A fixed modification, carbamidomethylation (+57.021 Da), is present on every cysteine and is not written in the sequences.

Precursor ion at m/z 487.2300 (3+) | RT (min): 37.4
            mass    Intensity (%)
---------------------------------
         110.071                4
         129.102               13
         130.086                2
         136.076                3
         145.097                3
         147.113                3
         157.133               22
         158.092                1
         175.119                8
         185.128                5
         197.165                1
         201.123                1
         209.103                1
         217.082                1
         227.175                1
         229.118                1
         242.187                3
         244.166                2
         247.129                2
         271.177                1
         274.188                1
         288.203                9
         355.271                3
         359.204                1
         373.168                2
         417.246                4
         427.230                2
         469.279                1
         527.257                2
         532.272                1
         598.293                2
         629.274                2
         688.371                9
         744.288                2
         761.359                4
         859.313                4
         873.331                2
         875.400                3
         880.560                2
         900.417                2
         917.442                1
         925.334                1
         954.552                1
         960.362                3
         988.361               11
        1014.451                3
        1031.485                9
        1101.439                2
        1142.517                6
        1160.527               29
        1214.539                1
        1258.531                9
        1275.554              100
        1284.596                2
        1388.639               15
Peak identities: {"y1 +R": 175.119, "y2 +I": 288.203, "y3 +E": 417.246, "y4 +D": 532.272, "y5 +R": 688.371, "y7 +ND": 917.442, "y8 +N": 1031.485, "y9 +E": 1160.527, "y10 +D": 1275.554, "y11 +L": 1388.639, "b2 +AL": 185.128, "y1-17": 158.092, "y2-17": 271.177, "y7-17": 900.417, "y8-17": 1014.451, "y9-18": 1142.517, "y10-17": 1258.531, "y10-18(2+)": 629.274, "a2": 157.133, "int. LD-28": 201.123, "int. LD": 229.118}
Suggested sequence: ALDENNDRDEIR
Confidence: 99%
Elemental formula: C57H94N20O25
Mass error: -1.2 ppm
Intensity explained: 72%
Neutral mass: 1458.668 Da
Specificity: one end was not made by the enzyme
Order not shown by the fragments: N6-D7

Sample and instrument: Proteins were digested with trypsin. Acquisition instrument: Orbitrap Exploris 480.